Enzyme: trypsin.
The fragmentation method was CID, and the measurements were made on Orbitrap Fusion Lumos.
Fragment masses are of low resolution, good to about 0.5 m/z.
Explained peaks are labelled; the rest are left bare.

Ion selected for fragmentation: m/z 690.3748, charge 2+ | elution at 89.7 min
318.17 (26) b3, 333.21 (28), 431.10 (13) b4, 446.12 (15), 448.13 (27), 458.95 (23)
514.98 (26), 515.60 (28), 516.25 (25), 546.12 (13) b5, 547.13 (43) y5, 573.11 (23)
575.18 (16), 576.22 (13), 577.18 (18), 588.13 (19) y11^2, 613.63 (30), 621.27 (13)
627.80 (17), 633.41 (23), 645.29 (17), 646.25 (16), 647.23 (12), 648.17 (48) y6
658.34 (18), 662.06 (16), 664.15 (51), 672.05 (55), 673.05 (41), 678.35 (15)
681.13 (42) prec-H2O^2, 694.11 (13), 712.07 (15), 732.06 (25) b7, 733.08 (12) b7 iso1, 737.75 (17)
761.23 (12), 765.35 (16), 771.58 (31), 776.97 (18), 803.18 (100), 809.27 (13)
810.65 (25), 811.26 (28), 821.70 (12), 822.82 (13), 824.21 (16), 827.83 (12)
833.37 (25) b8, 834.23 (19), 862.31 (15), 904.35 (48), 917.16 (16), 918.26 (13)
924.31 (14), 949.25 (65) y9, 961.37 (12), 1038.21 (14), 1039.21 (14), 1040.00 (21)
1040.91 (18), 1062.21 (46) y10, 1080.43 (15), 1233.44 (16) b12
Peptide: GFIIDSVTGELTK - 99%
Molecular formula: C62H102N14O21 | Error: +0.5 ppm | Cleavages seen: 7 of 12 | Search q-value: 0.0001 | Order taken from the database: G1-F2, S6-V7, G9-T12